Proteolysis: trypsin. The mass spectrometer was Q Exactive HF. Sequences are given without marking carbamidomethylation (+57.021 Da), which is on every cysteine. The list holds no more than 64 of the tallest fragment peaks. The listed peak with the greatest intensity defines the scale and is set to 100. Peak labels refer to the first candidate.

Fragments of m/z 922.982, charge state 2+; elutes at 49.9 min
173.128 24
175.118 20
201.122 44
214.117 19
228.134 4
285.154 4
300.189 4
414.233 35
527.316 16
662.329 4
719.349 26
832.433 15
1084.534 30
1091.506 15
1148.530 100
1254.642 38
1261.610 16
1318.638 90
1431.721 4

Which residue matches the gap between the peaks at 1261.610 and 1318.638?
The gap amounts to 57.028; the matching residue is glycine (G) at residue mass 57.021.

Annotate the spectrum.
y1: 175.118
y6: 662.329
y7: 719.349
y8: 832.433
y11: 1091.506
y12: 1148.530
y13: 1261.610
y14: 1318.638
y15: 1431.721
b2: 201.122
b3: 300.189
b4: 414.233
b5: 527.316
y12-CH4SO: 1084.534
y14-CH4SO: 1254.642
a2: 173.128
internal VN: 214.117
internal NI: 228.134
internal NIG: 285.154

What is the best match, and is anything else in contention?
TVVNIGIGGSDLGPAM(+15.99)ATR
Est. probability: 0.99

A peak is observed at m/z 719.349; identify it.
At m/z 719.349 the ion is y7, which denotes the last 7 residues (GPAMATR), charge 1+.

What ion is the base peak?
m/z 1148.530 is due to y12, that is, the last 12 residues (GGSDLGPAMATR), charge 1+.

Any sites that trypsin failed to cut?
Zero.